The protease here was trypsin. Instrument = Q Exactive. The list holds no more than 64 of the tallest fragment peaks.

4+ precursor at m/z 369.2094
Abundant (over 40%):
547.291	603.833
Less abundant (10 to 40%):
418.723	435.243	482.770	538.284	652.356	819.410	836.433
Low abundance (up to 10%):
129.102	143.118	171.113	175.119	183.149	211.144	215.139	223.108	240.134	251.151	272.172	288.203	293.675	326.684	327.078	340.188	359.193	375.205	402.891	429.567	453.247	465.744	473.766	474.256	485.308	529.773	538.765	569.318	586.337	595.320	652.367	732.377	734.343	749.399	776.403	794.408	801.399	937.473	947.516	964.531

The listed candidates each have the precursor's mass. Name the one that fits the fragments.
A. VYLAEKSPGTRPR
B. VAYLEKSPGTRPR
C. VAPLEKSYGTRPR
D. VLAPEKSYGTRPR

Option C, VAPLEKSYGTRPR. Matched fragment ions of the b and y series: 4 for A, 7 for B, 16 for C and 11 for D.

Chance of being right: 99%
Annotation: y10++ = 603.833; y9++ = 547.291; y8++ = 482.770; y9-H2O++ = 538.284; y7-NH3 = 819.410; y7++ = 418.723; y7 = 836.433; y11+++ = 435.243; y11++ = 652.356; y6-NH3 = 732.377; y5-NH3 = 569.318; y10-NH3++ = 595.320; PL-CO internal = 183.149; y6++ = 375.205; y5 = 586.337; y8-NH3++ = 474.256; y6 = 749.399; y8 = 964.531; a2 = 143.118; y10+++ = 402.891; y8-H2O++ = 473.766; y5++ = 293.675; y2 = 272.172; b2 = 171.113; PL internal = 211.144; PLE internal = 340.188; y11++++ = 326.684; y1 = 175.119